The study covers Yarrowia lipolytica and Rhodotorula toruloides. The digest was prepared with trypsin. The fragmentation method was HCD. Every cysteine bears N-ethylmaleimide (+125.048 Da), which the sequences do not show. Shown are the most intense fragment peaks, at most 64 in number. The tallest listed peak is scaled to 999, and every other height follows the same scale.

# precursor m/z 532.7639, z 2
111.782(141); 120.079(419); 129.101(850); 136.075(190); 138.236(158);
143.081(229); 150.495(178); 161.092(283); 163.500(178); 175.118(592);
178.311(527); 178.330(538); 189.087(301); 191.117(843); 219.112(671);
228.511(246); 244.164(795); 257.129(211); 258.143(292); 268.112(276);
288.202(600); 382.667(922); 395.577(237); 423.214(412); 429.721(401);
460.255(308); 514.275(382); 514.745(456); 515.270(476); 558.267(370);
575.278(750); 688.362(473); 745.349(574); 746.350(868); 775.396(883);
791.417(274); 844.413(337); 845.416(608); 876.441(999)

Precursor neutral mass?
The value is 1063.513 Da, the product of (m/z − 1.00728) and 2.

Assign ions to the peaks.
175.118,y1 +R
460.255,y4 +STP
575.278,y5 +D
688.362,y6 +L
775.396,y7 +S
876.441,y8 +T
189.087,b2 +TS
429.721,y8-H2O++
161.092,a2

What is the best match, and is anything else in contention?
TSTSLDSTPR - confident

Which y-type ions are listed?
y1, y4, y5, y6, y7 and y8.

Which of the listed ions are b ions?
b2.

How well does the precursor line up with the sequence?
The calculated m/z comes out at 532.7646, for an error of -1.2 ppm.